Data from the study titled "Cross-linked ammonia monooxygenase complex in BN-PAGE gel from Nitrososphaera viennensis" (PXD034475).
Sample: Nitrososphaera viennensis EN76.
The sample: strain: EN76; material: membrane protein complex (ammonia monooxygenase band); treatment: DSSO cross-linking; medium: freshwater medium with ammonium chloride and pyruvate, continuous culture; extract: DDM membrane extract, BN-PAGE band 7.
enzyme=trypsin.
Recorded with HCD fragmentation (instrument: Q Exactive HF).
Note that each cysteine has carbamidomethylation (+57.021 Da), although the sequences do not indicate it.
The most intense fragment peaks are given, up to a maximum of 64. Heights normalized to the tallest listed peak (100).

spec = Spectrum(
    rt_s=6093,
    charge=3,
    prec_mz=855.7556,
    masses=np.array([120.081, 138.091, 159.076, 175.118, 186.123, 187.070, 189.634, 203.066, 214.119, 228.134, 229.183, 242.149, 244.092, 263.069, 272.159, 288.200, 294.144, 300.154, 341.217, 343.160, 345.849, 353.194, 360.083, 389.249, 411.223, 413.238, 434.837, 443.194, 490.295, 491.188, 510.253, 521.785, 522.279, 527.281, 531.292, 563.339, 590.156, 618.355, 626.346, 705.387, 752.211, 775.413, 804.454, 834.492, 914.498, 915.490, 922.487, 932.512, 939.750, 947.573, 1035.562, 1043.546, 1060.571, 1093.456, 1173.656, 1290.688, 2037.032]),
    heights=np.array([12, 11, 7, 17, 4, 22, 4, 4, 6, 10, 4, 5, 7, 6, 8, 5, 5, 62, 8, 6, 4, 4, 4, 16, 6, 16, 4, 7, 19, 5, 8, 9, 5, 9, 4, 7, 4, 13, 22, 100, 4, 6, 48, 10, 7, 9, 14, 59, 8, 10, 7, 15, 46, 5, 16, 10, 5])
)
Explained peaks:
- 175.118: y1
- 288.200: y2
- 389.249: y3
- 490.295: y4
- 618.355: y5
- 705.387: y6
- 353.194: y6 2+
- 804.454: y7
- 932.512: y8
- 1060.571: y9
- 1173.656: y10
- 187.070: b2
- 300.154: b3
- 413.238: b4
- 527.281: b5
- 626.346: b6
- 186.123: y3-H2O 2+
- 914.498: y8-H2O
- 915.490: y8-NH3
- 1043.546: y9-NH3
- 521.785: y9-H2O 2+
- 522.279: y9-NH3 2+
- 510.253: b5-NH3
- 159.076: a2
- 272.159: a3
- 214.119: int(NV)
- 228.134: int(LN)
- 242.149: int(IQ)
- 244.092: int(EN)
- 263.069: int(DM[Oxidation])
- 341.217: int(ILN)
- 343.160: int(NVE)
- 491.188: int(NFND)
- 120.081: F immonium
Sequences that fit:
- DAILNVENFNDM[Oxidation]IQQVSQTTLR | near certain
Elemental formula: C108H177N31O39S | Mass error: -3.5 ppm | Matched intensity: 81% | Backbone bonds with an ion: 15 of 21 | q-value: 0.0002 | Protein match: Stomatin-like protein (NVIE_014050, A0A060HG84) | Location: 138-159 | Taxon: Nitrososphaera viennensis